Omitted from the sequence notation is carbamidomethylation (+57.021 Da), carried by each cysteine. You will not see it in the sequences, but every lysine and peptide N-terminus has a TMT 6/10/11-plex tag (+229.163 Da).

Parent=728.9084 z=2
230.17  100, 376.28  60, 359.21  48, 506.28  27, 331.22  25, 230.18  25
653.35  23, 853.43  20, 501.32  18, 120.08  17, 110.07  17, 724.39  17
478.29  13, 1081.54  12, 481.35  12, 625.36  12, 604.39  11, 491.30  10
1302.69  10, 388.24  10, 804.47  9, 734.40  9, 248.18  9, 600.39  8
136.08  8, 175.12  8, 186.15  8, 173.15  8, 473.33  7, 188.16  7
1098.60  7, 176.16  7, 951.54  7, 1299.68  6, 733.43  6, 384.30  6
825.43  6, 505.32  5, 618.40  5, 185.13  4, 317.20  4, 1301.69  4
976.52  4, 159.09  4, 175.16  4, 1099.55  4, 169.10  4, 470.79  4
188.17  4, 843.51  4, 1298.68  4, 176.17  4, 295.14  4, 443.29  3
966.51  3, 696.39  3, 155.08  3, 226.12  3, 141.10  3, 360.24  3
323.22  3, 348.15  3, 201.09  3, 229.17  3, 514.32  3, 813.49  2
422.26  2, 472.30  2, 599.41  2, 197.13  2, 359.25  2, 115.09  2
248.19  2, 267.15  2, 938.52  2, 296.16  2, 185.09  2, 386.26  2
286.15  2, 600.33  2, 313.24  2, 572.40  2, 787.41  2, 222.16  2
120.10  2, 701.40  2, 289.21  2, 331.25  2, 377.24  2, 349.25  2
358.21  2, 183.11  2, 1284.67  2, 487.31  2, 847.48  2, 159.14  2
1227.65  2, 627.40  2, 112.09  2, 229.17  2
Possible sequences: {"EFFAELDK": "99%"}
Formula: C63[13C]8H107N11[15N]2O19
Matched intensity: 58%
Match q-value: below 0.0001
Protein: AF4/FMR2 family member 4 (AFF4, Q9UHB7)
Organism: Homo sapiens
Stretches of unproven order: none
Peak assignments:
376.28 → y1
491.30 → y2
604.39 → y3
733.43 → y4
804.47 → y5
951.54 → y6
1098.60 → y7
359.21 → b1
506.28 → b2
653.35 → b3
724.39 → b4
853.43 → b5
966.51 → b6
1081.54 → b7
359.25 → y1-17
358.21 → y4-18^2
331.22 → a1
478.29 → a2
625.36 → a3
696.39 → a4
825.43 → a5
938.52 → a6
201.09 → AE internal
267.15 → FF-28 internal
295.14 → FF internal
348.15 → FAE internal
120.08 → imm. F
230.17 → cleaved tag

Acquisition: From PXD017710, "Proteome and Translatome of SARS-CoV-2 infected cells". The origin of the sample is Homo sapiens. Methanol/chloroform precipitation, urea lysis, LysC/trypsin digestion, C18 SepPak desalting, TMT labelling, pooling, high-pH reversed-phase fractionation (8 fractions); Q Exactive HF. Conditions of this sample: run type: fraction series; material: cells; fraction: 4. Proteolysis: trypsin. Spectra were recorded on Q Exactive HF using HCD fragmentation.